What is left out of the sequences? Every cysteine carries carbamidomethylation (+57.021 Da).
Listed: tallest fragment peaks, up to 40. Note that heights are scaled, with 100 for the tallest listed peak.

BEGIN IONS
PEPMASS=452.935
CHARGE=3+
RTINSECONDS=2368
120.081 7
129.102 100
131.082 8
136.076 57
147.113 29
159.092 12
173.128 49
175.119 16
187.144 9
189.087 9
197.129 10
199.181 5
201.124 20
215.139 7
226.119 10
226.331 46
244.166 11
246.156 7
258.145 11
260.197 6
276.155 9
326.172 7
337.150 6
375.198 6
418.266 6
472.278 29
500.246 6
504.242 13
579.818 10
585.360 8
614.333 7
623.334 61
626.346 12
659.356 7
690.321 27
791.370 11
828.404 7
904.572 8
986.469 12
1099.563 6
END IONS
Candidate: KMGVDKIIPVEK - fairly confident, 90%
Modified residues: none
Formula: C61H109N15O17S
Explained intensity: 28%
Bonds covered: 5 of 11
Protein: Microtubule-associated protein RP/EB family member 3 (Mapre3, Q5XIT1)
Species: Rattus norvegicus
Order taken from the database: K1-K6, P9-V10
Identified fragments:
129.102,y1-H2O+
147.113,y1+
258.145,y2-H2O+
276.155,y2+
472.278,y4+
585.360,y5+
659.356,b6+
Looks chimeric with: LTWEEAR (2+, m/z 452.73): y1+ 175.119, b2+ 215.139, y2+ 246.156, y3+ 375.198, y4+ 504.242, y5+ 690.321, y6+ 791.370

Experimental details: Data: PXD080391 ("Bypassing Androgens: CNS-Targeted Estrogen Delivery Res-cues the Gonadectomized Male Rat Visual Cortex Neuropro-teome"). The biological material was derived from Rattus norvegicus. Recorded for this sample: strain: Brown Norway; material: visual cortex; treatment: orchiectomy. Protein digestion was performed with trypsin. Mass spectrometer used: Orbitrap Exploris 480.